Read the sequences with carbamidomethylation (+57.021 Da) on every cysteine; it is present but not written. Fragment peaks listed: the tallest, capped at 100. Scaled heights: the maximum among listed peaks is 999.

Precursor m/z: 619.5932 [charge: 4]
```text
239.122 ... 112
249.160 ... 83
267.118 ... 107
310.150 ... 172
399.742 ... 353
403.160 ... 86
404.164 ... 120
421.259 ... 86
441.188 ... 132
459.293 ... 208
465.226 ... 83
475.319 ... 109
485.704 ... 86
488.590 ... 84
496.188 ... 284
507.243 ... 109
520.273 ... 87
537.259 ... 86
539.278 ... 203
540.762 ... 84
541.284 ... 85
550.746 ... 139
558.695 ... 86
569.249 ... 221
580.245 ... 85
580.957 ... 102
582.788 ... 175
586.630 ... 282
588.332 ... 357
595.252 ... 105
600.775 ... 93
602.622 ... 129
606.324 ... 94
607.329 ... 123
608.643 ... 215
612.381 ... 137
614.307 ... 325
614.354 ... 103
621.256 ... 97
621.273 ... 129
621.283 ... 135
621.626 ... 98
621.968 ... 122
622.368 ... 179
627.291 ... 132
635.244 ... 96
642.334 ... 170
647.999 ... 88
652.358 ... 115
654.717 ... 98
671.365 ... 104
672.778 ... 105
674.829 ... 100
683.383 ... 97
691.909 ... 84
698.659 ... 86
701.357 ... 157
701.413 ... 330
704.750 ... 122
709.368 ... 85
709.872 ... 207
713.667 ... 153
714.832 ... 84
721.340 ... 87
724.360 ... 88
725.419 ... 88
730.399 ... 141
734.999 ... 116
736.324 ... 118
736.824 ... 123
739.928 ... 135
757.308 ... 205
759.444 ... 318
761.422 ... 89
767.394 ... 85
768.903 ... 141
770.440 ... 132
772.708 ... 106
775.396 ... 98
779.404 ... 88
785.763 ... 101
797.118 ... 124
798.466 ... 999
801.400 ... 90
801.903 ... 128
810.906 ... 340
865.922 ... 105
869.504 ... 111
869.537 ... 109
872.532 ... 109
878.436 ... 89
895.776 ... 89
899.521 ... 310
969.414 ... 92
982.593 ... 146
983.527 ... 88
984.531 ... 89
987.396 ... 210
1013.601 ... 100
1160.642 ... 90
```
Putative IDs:
1) SNYMVGLKEDKVVLTPLEQAIK - highly likely
Modifications: none; Molecular formula: C111H187N27O34S; Calculated mass: 2474.3454 Da; Precursor error: -0.7 ppm; Cleavages seen: 8 of 21; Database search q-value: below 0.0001; Precursor neutral mass: 2474.344 Da
Interpreted peaks:
y7++: 399.742
y4: 459.293
b13+++: 488.590
b4: 496.188
int(PLEQA): 539.278
y5: 588.332
b5: 595.252
b6-NH3: 635.244
y6: 701.413
y7: 798.466
y8: 899.521

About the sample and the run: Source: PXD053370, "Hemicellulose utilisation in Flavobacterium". The biological material was derived from Flavobacterium sp. F52. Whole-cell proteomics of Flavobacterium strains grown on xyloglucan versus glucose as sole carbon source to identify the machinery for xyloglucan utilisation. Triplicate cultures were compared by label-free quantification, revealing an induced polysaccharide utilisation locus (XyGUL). Sample details: strain: DSM2064 (UW101); material: whole cells; medium: minimal A medium with glucose. Proteins were proteolysed with trypsin. Measured on Orbitrap Fusion.